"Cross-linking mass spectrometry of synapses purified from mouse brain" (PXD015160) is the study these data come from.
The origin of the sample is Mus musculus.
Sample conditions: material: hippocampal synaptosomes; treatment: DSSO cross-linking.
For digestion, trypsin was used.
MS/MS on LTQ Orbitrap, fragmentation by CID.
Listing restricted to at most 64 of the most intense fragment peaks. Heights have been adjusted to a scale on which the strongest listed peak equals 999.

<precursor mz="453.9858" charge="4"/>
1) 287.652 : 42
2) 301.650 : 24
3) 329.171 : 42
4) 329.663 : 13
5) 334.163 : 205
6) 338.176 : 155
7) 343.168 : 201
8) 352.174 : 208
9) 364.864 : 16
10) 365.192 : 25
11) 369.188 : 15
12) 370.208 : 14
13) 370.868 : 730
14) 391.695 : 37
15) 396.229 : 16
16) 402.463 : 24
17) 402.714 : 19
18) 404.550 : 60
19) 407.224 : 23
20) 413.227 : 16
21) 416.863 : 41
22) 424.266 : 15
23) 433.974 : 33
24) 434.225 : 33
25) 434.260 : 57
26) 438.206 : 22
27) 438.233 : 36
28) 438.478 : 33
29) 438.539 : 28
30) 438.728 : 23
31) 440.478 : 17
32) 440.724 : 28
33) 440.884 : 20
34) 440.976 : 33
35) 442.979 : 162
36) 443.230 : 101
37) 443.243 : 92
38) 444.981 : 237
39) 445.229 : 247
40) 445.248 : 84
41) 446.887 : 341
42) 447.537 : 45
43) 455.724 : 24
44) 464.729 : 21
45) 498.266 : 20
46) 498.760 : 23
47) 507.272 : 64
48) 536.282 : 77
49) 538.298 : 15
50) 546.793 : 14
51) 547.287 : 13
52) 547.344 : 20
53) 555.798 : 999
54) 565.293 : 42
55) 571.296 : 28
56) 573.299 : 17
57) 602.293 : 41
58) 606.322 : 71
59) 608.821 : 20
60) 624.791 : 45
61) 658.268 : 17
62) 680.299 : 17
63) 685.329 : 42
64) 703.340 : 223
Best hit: TSHYLTPQSNHLSLSK
Estimated confidence: 90%
PTMs: none
Monoisotopic mass: 1811.9166 Da
Matched intensity: 56%
Backbone bonds with an ion: 7 of 15
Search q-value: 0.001
Protein match: Rapamycin-insensitive companion of mTOR (Rictor, Q6QI06)
Position in protein: 1265-1280
Order taken from the database: S2-L5, S9-H11, S13-K16
Assigned peaks: 434.260 y4; 547.344 y5 +L; 443.243 y8++ +SNH; 507.272 y9++ +Q; 555.798 y10++ +P; 370.868 y10+++; 606.322 y11++ +T; 404.550 y11+++; 571.296 y15+++; 602.293 b5; 301.650 b5++; 703.340 b6 +T; 352.174 b6++; 464.729 b8++ +PQ; 498.266 y9-H2O++; 498.760 y9-NH3++; 546.793 y10-H2O++; 547.287 y10-NH3++; 685.329 b6-H2O; 343.168 b6-H2O++; 391.695 b7-H2O++; 455.724 b8-H2O++; 624.791 b11-H2O++; 365.192 int(NHL)